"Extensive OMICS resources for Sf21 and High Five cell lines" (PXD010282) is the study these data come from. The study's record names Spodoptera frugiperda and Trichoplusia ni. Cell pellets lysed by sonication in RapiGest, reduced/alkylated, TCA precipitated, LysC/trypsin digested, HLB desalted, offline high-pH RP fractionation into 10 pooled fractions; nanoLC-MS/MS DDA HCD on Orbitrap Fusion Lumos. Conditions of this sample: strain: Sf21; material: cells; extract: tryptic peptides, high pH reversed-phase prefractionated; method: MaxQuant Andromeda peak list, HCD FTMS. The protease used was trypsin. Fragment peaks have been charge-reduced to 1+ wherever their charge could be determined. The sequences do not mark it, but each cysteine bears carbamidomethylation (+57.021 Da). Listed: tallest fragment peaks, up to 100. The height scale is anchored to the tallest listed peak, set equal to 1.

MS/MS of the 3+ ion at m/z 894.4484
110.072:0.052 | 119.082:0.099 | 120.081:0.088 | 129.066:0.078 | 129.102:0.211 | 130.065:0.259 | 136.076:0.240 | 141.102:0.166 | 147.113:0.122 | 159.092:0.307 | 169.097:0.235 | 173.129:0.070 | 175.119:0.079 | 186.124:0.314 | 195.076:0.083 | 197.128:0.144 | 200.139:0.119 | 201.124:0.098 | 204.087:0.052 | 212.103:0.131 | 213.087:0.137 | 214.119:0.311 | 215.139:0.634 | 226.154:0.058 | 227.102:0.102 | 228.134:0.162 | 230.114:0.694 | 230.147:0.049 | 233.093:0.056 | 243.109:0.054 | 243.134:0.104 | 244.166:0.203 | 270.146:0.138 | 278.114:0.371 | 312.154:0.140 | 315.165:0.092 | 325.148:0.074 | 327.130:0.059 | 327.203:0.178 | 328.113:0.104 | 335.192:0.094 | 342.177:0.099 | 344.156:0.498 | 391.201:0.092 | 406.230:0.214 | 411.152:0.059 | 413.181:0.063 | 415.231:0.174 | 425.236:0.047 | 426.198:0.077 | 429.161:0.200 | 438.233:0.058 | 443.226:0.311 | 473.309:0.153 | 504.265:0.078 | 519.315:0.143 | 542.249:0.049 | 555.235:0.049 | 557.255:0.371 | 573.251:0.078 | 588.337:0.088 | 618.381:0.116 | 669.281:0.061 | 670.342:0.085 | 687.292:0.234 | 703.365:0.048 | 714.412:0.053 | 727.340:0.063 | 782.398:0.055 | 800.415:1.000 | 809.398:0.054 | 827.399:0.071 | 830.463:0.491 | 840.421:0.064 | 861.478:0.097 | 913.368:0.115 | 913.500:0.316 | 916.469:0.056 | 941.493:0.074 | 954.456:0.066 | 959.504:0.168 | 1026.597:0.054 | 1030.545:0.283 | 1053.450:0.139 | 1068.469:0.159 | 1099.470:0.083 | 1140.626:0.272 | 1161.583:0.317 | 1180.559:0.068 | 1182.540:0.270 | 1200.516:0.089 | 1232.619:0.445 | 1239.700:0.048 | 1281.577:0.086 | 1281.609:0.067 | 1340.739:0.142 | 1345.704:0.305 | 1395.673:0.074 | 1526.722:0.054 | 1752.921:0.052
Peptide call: EIPATSSENPEWTVNILPDDTKPK [0.99]
Modified residues: none | Chemical formula: C118H185N29O42 | Monoisotopic mass: 2680.3232 Da | Explained intensity: 32% | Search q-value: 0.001 | From protein: SFRICE_003915 (SFRICE_003915, A0A2H1V5Y6) | Taxon: Spodoptera frugiperda | Precursor neutral mass: 2680.323 Da | Order not fixed by the main ion series: E1-I2, P3-N9, P10-W12, N15-I16, T21-K22
Labelled peaks: 800.415 y7, 215.139 a2, 557.255 internal PDDTK, 913.500 y8, 159.092 imm. W, 1140.626 y10, 129.102 y1-H2O, 244.166 y2, 429.161 internal PDDT, 327.203 internal VNI, 473.309 y4, 1340.739 y12, 270.146 internal PAT, 147.113 y1, 328.113 internal PDD, 243.134 b2, 315.165 internal TVN, 588.337 y5, 573.251 internal PATSSE, 727.340 internal PEWTVN, 413.181 internal PEW, 226.154 y2-H2O, 782.398 y7-H2O, 1752.921 y15, 1239.700 y11, 703.365 y6